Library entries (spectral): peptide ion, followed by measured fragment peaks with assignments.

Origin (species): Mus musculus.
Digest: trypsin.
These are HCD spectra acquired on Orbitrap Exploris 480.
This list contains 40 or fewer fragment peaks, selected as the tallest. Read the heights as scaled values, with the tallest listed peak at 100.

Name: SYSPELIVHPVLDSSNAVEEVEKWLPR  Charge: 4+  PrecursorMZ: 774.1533
223.108 <100> (a2)
251.103 <31> (b2)
272.173 <15> (y2)
385.256 <13> (y3)
571.331 <14> (y4)
690.373 <17>
699.435 <19> (y5)
732.402 <13>
736.893 <13>
763.406 <13>
768.421 <24>
779.376 <13>
798.424 <15>
801.413 <12>
828.480 <16> (y6)
834.434 <17>
844.125 <13> (y22+++)
845.478 <13>
846.487 <14>
878.436 <32>
886.483 <11>
890.427 <13>
919.484 <12> (y24+++)
931.460 <15>
931.975 <18>
936.472 <14> (y16++)
936.979 <21> (y16++ isotope)
945.453 <17>
948.495 <17> (y25+++)
962.502 <14>
991.519 <19>
1034.536 <41> (y18++)
1035.051 <29>
1056.573 <17> (y8)
1094.564 <16> (y19-NH3++)
1103.578 <12>
1104.056 <11>
1120.573 <21>
1123.596 <14> (b10)
1185.625 <38> (y9)
Est. probability: 0.99

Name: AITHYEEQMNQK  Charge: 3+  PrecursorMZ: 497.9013
157.133 <100> (a2)
166.061 <13>
167.094 <12>
169.841 <8>
183.058 <7>
185.129 <18> (b2)
195.087 <20>
200.842 <7>
211.119 <11> (internal TH-CO)
217.081 <8>
222.087 <9>
235.457 <8>
239.114 <69> (internal TH)
258.144 <17> (y2-NH3)
281.475 <7>
301.131 <10> (internal HY)
315.653 <12>
355.164 <11>
372.189 <9> (y3-NH3)
389.215 <16> (y3)
402.181 <17> (internal THY)
423.237 <10> (b4)
489.266 <9>
520.249 <33> (y4)
531.220 <8> (internal THYE)
558.303 <9>
603.765 <15> (y9++)
619.752 <8>
631.291 <12> (y5-NH3)
654.290 <12> (y10++)
654.789 <15> (y10++ isotope)
660.269 <12>
715.347 <14> (b6)
844.395 <9> (b7)
1052.441 <13> (y8-NH3)
1069.468 <27> (y8)
Est. probability: 0.99